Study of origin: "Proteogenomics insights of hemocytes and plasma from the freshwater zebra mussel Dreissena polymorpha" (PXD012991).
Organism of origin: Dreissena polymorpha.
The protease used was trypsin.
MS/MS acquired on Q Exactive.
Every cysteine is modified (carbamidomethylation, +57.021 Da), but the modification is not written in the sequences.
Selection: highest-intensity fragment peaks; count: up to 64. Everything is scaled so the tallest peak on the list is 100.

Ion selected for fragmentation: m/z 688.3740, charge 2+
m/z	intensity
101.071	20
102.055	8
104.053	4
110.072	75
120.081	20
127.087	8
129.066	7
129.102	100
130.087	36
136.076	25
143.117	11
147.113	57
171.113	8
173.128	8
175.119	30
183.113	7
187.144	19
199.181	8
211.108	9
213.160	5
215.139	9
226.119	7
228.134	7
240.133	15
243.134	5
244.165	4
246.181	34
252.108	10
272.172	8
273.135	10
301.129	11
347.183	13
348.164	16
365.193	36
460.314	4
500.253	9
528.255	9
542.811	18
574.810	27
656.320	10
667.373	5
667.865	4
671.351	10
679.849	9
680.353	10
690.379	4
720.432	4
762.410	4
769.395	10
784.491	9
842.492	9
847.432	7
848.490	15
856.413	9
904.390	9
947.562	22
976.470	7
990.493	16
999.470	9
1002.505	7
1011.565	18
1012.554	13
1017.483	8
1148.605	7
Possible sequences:
  LNHYQVM[Oxidation]TILK: very high
Mods: oxidation on M7
Elemental formula: C62H102N16O17S
Error: +0.4 ppm
Matched intensity: 55%
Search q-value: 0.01
Stretches of unproven order: L1-N2, V6-L10
Peak labels:
immonium Q 101.071
immonium M 104.053
immonium H 110.072
y1-H2O 129.102
y1-NH3 130.087
immonium Y 136.076
y1 147.113
b2-NH3 211.108
b2 228.134
b3-H2O 347.183
b3-NH3 348.164
b3 365.193
b4 528.255
y9-CH4SO(2+) 542.811
y9(2+) 574.810
b5 656.320
y6 720.432
y7-CH4SO 784.491
y7 848.490
y8-CH4SO 947.562
y9 1148.605